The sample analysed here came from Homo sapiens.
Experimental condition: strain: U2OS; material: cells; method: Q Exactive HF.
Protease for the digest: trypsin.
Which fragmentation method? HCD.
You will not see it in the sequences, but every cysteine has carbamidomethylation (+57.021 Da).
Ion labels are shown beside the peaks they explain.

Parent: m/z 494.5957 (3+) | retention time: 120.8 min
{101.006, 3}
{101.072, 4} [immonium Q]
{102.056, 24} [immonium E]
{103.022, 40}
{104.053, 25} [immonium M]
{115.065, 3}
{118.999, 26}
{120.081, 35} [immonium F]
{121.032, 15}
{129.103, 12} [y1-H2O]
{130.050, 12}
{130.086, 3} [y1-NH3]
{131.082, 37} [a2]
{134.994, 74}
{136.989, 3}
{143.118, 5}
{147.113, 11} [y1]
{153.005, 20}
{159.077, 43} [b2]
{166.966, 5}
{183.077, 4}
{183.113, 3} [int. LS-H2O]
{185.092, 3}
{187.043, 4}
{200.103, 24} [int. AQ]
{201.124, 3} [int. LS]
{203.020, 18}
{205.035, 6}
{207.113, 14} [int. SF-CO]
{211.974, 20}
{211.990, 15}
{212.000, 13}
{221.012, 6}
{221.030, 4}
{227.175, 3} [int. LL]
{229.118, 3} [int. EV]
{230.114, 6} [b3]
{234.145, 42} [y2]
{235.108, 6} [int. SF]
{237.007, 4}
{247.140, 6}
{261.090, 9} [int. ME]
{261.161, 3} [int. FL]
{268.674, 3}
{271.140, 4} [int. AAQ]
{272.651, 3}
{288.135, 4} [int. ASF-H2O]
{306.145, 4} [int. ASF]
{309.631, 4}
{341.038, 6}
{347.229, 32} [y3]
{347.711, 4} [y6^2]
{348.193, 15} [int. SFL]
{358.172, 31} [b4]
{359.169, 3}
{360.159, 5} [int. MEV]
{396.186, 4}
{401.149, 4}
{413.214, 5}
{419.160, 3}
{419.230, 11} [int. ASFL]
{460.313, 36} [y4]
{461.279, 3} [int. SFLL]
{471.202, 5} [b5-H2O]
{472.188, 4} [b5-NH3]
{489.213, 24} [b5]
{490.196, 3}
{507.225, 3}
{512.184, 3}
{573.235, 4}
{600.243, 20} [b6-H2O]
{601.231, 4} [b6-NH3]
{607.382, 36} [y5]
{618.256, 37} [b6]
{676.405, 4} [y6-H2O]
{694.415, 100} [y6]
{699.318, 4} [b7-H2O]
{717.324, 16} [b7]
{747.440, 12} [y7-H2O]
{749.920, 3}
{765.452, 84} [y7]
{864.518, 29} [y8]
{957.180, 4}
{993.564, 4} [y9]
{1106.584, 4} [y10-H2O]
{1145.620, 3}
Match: SAAQMEVASFLLSK
Chance of being right: 0.99
Modified residues: none | Calculated monoisotopic mass: 1480.7596 Da | Precursor error: +3.8 ppm | Intensity explained: 70% | Cleavages seen: 12 of 13 | Order not fixed by the main ion series: S1-A2